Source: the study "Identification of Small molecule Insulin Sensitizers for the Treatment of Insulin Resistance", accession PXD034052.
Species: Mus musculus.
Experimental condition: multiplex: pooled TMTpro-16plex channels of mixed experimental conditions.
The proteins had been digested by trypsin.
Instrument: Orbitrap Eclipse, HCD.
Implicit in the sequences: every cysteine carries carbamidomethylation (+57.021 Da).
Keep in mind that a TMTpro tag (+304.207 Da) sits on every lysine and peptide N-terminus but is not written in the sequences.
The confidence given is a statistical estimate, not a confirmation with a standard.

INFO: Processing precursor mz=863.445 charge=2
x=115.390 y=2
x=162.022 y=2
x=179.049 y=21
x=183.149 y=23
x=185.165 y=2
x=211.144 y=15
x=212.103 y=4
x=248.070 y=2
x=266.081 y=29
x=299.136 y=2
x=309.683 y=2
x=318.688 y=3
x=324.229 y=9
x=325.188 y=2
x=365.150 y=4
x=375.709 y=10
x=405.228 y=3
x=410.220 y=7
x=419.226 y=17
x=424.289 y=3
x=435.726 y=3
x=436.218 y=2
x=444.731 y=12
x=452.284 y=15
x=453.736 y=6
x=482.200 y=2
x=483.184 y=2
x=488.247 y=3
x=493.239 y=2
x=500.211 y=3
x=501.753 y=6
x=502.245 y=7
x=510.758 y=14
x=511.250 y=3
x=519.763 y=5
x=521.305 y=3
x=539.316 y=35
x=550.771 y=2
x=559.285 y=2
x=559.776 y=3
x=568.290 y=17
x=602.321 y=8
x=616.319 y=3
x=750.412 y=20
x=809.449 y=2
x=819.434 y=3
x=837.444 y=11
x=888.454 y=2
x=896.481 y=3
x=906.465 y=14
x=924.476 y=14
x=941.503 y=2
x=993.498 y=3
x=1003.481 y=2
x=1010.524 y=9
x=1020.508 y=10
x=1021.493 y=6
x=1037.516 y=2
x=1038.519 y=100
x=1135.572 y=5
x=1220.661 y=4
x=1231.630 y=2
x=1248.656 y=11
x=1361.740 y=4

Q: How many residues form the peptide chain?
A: Its length is 13 residues.

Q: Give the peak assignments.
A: 179.049 -> y1 +C, 266.081 -> y2 +S, 365.150 -> y3 +V, 452.284 -> b1 +F, 539.316 -> b2 +S, 750.412 -> b4 +PN, 837.444 -> b5 +S, 924.476 -> b6 +S, 1038.519 -> b7 +N, 1135.572 -> b8 +P, 1248.656 -> b9 +I, 1361.740 -> b10 +I, 248.070 -> y2-H2O, 521.305 -> b2-H2O, 819.434 -> b5-H2O, 906.465 -> b6-H2O, 1020.508 -> b7-H2O, 1021.493 -> b7-NH3, 1231.630 -> b9-NH3, 424.289 -> a1, 809.449 -> a5, 896.481 -> a6, 1010.524 -> a7, 1220.661 -> a9, 183.149 -> internal PI-CO, 211.144 -> internal PI, 212.103 -> internal PN, 299.136 -> internal SPN, 324.229 -> internal PII, 325.188 -> internal NPI, 500.211 -> internal PNSSN

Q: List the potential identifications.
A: FSPNSSNPIIVSC
Confidence: very high, 99%
Other contenders: none in contention

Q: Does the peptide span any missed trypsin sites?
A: Missed cleavages: none.

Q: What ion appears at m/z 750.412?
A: The ion b4 gives the peak at m/z 750.412; it corresponds to the first 4 residues (FSPN), charge 1+.

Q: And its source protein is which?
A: Small ribosomal subunit protein RACK1 (Rack1, P68040), residues 156 to 168.

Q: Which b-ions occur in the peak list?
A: b1, b2, b4, b5, b6, b7, b8, b9 and b10.